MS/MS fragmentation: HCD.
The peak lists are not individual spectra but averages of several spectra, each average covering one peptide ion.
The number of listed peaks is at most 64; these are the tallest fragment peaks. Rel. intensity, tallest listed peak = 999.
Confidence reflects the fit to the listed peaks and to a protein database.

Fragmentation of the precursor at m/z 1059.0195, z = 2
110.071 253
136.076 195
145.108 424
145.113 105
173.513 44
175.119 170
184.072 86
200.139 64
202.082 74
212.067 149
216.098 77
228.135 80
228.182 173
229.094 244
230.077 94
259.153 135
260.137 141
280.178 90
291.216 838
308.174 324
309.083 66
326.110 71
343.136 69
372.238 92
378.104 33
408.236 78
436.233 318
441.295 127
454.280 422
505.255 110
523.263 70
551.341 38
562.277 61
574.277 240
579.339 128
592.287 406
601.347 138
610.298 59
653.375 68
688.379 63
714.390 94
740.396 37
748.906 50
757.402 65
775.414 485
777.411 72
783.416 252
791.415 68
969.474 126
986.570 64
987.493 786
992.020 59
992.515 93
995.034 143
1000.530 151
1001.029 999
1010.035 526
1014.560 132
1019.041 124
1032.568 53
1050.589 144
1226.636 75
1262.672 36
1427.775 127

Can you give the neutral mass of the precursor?
With 1.00728 as the proton mass, (m/z − 1.00728) × 2 = 2116.024 Da.

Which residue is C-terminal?
The residue is lysine (K).

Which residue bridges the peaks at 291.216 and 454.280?
For a gap of 163.064, the match is tyrosine (Y), with residue mass 163.063.

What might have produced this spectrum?
1) (+144.10)-YQSS(+79.97)PAK(+144.10)PDSSFYK(+144.10) - confident, 99%

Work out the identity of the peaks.
y1 at 291.216, y2 at 454.280, y3 at 601.347, y4 at 688.379, y5 at 775.414, y7 at 987.493, y10 at 1427.775, y10++ at 714.390, b1 at 308.174, b2 at 436.233, b3 at 523.263, y5-H2O at 757.402, y7-H2O at 969.474, y11-H3PO4++ at 748.906, b3-H2O at 505.255, b4-H3PO4 at 592.287, b7-H3PO4 at 1032.568, a1 at 280.178, a2 at 408.236, precursor-H3PO4++ at 1010.035, internal-QS at 216.098, internal-PAK(+144.10) at 441.295, internal-PAK(+144.10)PD at 653.375, immonium Y at 136.076, cleaved tag at 145.108

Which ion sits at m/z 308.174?
It is b1 at m/z 308.174: the first residue (Y), charge 1+.